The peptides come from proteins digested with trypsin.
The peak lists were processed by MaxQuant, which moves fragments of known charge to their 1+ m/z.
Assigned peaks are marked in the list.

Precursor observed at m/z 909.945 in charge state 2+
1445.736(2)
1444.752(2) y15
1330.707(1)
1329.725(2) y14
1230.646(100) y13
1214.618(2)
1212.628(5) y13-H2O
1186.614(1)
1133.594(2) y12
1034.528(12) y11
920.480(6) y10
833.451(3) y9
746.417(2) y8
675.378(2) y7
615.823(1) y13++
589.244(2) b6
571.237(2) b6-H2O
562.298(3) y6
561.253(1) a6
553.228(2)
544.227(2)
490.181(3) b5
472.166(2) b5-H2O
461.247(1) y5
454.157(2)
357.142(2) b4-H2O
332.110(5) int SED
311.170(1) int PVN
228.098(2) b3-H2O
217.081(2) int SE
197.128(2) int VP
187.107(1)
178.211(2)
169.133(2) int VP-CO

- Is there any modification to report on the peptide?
  No.

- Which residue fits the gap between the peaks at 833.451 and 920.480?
  Gap: 87.029 | Match: serine (S) | Residue mass: 87.032

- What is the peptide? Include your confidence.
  {"GTSEDVPVNSSALTATGGR": "99%"}

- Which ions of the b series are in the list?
  b5 and b6.

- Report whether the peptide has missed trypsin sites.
  None present.

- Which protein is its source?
  Protein hairless (LOC113505028, A0A7E5WRU8, Trichoplusia ni), residues 35 to 53.